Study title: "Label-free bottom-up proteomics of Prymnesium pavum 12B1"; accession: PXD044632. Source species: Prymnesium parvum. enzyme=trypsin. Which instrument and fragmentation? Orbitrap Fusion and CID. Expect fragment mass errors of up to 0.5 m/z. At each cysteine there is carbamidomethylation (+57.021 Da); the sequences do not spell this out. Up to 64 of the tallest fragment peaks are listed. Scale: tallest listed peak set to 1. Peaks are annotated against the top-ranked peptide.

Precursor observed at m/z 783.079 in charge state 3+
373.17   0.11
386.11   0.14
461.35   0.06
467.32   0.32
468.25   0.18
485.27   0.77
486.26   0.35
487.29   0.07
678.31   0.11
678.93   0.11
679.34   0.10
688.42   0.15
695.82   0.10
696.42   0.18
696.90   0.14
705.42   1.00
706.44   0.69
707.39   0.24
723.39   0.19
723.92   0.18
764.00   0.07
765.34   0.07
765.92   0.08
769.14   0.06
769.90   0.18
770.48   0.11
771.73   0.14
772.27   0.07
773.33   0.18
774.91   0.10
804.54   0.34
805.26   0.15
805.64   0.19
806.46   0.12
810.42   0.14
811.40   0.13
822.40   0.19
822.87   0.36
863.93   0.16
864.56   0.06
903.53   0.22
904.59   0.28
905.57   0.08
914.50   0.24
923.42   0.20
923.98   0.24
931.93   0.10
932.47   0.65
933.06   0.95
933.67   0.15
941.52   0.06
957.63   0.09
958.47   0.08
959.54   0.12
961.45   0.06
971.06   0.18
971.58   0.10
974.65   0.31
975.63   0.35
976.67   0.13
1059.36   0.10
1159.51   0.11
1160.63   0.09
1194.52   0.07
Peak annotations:
y4	461.35
y6	705.42
y7	804.54
y8	903.53
y9	974.65
y13²⁺	695.82
y14²⁺	769.90
y17²⁺	932.47
b5	485.27
b8	810.42
b15²⁺	772.27
b16²⁺	822.40
y6-NH3	688.42
b5-H2O	467.32
b13-H2O²⁺	678.31
b9 or y9-NH3	957.63
Best hit: VVNTAPVEFPM(ox)TAAVVPFTVNK
Estimated confidence: very likely, 90%
Monoisotopic mass: 2346.2294 Da
Cleavages seen: 8 of 21
Organism: Prymnesium parvum
Neutral mass: 2346.215 Da
Stretches of unproven order: V1-A5, P6-E8, P10-A13, P17-F18, T19-K22